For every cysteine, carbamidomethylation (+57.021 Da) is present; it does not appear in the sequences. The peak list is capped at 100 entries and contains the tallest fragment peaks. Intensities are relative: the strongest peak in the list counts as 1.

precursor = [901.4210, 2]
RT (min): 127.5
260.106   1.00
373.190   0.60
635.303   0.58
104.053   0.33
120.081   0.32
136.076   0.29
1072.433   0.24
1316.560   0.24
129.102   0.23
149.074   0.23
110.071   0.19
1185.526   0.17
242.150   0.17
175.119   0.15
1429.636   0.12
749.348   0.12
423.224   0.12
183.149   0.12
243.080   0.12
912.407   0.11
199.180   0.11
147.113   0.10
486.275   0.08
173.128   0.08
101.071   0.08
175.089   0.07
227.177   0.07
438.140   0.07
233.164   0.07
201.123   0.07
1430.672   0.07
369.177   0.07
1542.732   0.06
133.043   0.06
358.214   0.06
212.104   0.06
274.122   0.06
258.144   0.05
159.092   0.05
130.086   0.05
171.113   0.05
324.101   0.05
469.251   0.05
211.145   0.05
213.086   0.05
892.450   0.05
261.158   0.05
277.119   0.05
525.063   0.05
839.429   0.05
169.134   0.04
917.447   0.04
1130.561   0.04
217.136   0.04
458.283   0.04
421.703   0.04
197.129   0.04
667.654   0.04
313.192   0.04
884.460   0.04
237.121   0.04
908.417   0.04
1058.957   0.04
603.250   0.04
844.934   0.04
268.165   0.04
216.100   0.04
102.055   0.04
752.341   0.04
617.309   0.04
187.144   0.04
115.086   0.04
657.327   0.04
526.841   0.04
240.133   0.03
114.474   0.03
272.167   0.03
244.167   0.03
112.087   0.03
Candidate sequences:
1. MQLIMLCYNPDFEK	almost certain
Elemental formula: C80H124N18O23S3 | Calculated mass: 1800.8249 Da | Mass error: +1.4 ppm | Explained intensity: 71% | From protein: Glutathione S-transferase Mu 1 (Gstm1, P10649) | Location: 109-122 | Species: Mus musculus | Neutral mass: 1800.827 Da
Explained peaks: 101.07 (imm Q), 102.06 (imm E), 104.05 (imm M), 120.08 (imm F), 129.10 (y1-H2O), 130.09 (y1-NH3), 133.04 (imm C(cam)), 136.08 (imm Y), 147.11 (y1), 199.18 (internal-LI-CO), 212.10 (internal-NP), 213.09 (internal-PD), 227.18 (internal-LI), 242.15 (internal-QL), 243.08 (b2-NH3), 258.14 (y2-H2O), 260.11 (b2), 274.12 (internal-LC), 277.12 (internal-FE), 324.10 (internal-CY), 358.21 (internal-LIM), 373.19 (b3), 423.22 (y3), 438.14 (internal-CYN), 458.28 (a4), 469.25 (b4-NH3), 486.28 (b4), 617.31 (b5), 635.30 (y5), 749.35 (y6), 912.41 (y7), 1072.43 (y8), 1185.53 (y9), 1316.56 (y10), 1429.64 (y11), 1542.73 (y12)

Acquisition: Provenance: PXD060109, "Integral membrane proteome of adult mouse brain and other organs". This sample is of Mus musculus origin. The sample: genotype: wild type; material: heart; extract: integral membrane fraction (carbonate-extracted); time: adult. Proteins were cut into peptides with trypsin.